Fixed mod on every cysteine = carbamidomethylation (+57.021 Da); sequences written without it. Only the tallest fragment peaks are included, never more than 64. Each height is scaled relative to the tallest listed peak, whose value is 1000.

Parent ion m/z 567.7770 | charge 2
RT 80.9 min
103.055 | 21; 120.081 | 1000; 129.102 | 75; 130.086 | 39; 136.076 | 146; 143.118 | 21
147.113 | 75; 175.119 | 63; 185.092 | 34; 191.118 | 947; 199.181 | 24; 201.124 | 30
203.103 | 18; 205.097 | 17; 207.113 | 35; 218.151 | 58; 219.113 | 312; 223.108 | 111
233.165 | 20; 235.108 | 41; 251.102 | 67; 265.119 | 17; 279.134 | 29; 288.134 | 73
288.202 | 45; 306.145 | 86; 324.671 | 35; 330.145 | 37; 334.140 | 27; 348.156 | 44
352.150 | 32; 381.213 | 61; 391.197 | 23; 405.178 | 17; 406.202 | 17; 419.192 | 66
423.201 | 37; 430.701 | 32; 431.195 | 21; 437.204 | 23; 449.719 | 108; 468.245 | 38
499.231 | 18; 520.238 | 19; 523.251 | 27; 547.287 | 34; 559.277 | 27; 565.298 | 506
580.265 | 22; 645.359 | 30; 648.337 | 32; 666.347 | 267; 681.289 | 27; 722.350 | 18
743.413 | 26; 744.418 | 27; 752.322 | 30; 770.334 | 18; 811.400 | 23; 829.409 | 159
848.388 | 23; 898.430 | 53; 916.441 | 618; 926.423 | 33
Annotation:
120.08: immonium F
129.10: y1-H2O
130.09: y1-NH3
136.08: immonium Y
147.11: y1
185.09: PS internal
191.12: a2
201.12: y2-NH3
207.11: FS-CO internal
218.15: y2
219.11: b2
223.11: SY-CO internal
235.11: FS internal
251.10: SY internal
265.12: YT internal
288.13: b3-H2O
306.15: b3
324.67: y6-H2O++
330.15: PSY-H2O internal
334.14: SYT-H2O internal
348.16: PSY internal
352.15: SYT internal
381.21: y3
406.20: y7-H2O++
419.19: PSYA internal
449.72: y8-H2O++
468.25: y4
523.25: y9-H2O++
547.29: y5-H2O
565.30: y5
648.34: y6-H2O
666.35: y6
811.40: y7-H2O
829.41: y7
898.43: y8-H2O
916.44: y8
Top hit: AFSYTPSYAK (prob. 99%)
Modified residues: none; Chemical formula: C54H75N11O16; Calculated mass: 1133.5393 Da; Error: +0.1 ppm; Cleavages seen: 8 of 9; Measured neutral mass: 1133.539 Da; Order not fixed by the main ion series: A1-F2

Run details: The sample derives from Homo sapiens. Sample details: method: Q Exactive, LC-MS/MS. Peptides were produced with trypsin as the protease. Fragmentation by HCD.